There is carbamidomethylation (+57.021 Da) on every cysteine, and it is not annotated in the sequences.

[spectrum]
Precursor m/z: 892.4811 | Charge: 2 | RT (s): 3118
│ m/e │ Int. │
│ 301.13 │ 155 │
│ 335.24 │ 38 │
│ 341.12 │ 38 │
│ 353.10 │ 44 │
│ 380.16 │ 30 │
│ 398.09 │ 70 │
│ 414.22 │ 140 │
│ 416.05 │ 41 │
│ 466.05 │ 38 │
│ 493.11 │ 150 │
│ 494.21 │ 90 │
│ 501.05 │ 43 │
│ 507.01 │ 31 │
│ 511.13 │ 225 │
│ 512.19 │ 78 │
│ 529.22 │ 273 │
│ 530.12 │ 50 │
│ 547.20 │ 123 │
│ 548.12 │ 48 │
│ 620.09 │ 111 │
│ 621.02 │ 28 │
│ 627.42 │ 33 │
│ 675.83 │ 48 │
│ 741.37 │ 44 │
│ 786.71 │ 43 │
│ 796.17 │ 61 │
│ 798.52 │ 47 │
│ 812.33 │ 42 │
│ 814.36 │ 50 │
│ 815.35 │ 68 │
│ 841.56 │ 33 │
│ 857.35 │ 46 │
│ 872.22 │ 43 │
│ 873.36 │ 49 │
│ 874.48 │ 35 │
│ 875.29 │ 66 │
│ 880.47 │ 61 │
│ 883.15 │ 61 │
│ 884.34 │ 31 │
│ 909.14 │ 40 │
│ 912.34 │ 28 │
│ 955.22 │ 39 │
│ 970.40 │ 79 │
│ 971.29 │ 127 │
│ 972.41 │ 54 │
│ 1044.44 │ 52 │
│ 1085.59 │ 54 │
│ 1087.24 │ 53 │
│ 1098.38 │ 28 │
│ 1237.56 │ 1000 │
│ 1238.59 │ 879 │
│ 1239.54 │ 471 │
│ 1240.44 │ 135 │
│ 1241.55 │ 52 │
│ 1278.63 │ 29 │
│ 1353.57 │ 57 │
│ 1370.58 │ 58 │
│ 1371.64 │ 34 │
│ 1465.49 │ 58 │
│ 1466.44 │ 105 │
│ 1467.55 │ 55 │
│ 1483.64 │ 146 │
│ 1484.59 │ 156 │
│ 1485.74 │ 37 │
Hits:
1) STASSIPGLSAANAAALPGK - near certain, 99%
PTMs: none; Formula: C76H130N22O27; Explained intensity: 54%; Bond coverage: 9 of 19; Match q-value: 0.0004
Peak assignments: 301.13 y3, 414.22 y4, 416.05 b5-H2O, 529.22 b6-H2O, 547.20 b6, 548.12 b6+i, 627.42 y7, 675.83 y15^2, 741.37 y8, 798.52 y18^2, 812.33 y9, 814.36 b9, 873.36 a10, 970.40 y11, 972.41 b11, 1237.56 y14, 1238.59 y14+i, 1353.57 b16-NH3, 1370.58 b16, 1371.64 b16+i, 1483.64 b17, 1484.59 b17+i

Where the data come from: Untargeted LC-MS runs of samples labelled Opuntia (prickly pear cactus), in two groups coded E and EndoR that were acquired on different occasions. The digesting enzyme was trypsin. Fragmentation mode: CID. MS2 resolution: low (0.5 m/z tolerance).